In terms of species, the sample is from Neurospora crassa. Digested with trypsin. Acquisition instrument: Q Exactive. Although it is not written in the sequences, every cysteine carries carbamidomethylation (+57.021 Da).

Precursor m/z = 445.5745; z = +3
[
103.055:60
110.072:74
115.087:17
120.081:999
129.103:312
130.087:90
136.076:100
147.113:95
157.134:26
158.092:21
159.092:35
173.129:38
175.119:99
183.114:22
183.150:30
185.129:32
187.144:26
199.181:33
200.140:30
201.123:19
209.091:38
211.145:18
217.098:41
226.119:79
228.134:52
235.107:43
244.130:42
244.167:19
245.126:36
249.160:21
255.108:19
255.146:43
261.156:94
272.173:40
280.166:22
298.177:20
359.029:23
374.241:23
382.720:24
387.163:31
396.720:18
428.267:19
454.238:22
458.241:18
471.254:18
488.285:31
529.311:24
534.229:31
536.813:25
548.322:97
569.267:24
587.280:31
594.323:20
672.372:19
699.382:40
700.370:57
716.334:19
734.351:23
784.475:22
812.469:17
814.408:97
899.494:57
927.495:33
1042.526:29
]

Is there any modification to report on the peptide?
No, none.

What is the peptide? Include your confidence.
  FDDRVTLNLNK - 99%

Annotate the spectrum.
immonium F 120.081, y1-H2O 129.103, y1 147.113, y2 261.156, y1-NH3 130.087, int. LN 228.134, a2 235.107, y2-NH3 244.130, int. VT-CO 173.129, int. DDR 387.163, y4 488.285, b4 534.229, int. LN-CO 200.140, y9++ 536.813, y3 374.241, b6 734.351, int. VT-H2O 183.114, y10++ 594.323, b6-H2O 716.334, int. VT 201.123, y4-NH3 471.254

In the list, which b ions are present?
b4 and b6.

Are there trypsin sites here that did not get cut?
1, on the C-terminal side of R4.

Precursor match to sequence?
The m/z should be 445.5736 in theory, so the error is +2.0 ppm.

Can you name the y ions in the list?
y1, y2, y3, y4, y9 and y10.